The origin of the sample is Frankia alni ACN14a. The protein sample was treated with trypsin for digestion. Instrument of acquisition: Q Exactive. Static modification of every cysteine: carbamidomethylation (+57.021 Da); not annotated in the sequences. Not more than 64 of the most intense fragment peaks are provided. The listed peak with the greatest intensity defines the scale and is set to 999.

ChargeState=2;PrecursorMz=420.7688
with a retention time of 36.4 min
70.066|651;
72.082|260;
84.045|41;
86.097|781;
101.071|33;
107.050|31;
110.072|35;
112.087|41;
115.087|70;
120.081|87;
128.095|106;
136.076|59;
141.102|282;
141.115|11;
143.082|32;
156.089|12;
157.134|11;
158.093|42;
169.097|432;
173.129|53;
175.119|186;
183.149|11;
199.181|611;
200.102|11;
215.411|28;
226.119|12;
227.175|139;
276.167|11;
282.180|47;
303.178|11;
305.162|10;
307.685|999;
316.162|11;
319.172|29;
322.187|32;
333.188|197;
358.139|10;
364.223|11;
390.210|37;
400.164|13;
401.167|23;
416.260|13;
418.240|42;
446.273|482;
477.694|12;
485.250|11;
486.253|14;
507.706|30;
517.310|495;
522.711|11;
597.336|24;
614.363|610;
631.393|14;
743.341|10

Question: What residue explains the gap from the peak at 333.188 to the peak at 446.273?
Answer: Between the peaks lies a gap of 113.085, matching leucine or isoleucine (L/I), for which the residue mass is 113.084.

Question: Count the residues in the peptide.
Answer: Its length is 8 residues.

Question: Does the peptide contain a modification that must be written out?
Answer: No, there is none to report.

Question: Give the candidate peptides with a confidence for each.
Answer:
1. LLPAIGTR (prob. 99%)

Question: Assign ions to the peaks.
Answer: 70.066 is imm(P), 86.097 is imm(L/I), 112.087 is imm(R-17), 141.102 is internal PA-28, 158.093 is y1-17, 169.097 is internal PA, 175.119 is y1, 199.181 is a2, 227.175 is b2, 276.167 is y2, 282.180 is internal LPA, 307.685 is y6(2+), 316.162 is y3-17, 333.188 is y3, 364.223 is y7(2+), 446.273 is y4, 517.310 is y5, 597.336 is y6-17, 614.363 is y6